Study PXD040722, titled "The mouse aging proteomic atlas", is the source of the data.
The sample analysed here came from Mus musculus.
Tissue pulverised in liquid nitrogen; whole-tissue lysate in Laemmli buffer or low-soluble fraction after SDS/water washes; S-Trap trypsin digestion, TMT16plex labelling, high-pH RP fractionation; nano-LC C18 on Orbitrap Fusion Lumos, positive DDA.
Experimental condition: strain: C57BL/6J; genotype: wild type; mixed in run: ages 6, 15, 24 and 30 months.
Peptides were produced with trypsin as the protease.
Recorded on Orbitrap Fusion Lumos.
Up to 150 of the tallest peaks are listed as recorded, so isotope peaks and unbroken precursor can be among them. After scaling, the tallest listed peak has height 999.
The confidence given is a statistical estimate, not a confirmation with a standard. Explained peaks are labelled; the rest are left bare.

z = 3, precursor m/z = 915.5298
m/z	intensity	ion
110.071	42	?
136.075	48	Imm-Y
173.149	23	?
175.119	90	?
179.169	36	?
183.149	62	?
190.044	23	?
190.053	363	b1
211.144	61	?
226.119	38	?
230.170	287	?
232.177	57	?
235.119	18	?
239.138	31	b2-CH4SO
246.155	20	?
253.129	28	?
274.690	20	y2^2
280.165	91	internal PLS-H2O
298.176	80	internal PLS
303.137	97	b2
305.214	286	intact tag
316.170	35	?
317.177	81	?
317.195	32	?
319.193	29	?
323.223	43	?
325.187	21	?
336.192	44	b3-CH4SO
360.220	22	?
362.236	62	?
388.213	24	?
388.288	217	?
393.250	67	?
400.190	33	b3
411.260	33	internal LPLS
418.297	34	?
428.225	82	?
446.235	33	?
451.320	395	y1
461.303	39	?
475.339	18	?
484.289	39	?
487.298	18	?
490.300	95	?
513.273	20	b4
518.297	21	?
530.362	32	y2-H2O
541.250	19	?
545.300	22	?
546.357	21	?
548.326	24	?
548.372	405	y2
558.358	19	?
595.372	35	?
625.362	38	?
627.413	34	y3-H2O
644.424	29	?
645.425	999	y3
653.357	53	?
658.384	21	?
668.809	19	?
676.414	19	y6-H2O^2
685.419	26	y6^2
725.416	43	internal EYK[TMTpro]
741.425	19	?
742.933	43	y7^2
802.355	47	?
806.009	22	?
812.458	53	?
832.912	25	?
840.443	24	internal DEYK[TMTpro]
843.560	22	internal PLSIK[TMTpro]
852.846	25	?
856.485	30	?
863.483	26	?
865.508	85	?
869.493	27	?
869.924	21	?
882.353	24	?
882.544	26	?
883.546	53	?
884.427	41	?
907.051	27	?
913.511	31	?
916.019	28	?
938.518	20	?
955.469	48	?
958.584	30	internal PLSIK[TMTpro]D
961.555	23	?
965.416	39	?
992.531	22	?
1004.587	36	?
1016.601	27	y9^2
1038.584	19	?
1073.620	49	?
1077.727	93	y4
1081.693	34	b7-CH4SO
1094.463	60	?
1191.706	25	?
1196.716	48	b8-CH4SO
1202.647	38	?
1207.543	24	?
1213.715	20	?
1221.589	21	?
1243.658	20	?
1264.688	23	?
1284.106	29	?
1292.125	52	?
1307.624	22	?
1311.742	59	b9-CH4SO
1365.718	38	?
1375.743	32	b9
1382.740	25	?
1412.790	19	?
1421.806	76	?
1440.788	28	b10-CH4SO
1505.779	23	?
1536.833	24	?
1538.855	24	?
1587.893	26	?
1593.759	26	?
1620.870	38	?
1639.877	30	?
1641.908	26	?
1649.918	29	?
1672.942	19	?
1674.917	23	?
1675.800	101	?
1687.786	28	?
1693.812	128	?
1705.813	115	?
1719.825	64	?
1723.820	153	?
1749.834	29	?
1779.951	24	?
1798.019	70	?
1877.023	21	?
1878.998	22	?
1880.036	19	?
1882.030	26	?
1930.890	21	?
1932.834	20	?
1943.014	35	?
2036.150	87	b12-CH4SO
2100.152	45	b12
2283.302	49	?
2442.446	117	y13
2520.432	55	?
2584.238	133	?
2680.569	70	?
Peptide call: [Acetyl]-M[Oxidation]LPLSIK[TMTpro]DDEYK[TMTpro]PPK[TMTpro] (0.99)
Modified residues: acetylation on the N-terminus, oxidation on M1, a TMTpro tag on K7, a TMTpro tag on K12 and a TMTpro tag on K15 | Elemental formula: C107[13C]21H209N21[15N]6O35S | Calculated mass: 2743.5652 Da | Error: +0.9 ppm | Matched intensity: 43% | Cleavages seen: 11 of 14 | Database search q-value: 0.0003 | Source protein: Zinc transporter 7 (Slc30a7, Q9JKN1) | Taxon: Mus musculus | Observed mass: 2743.568 Da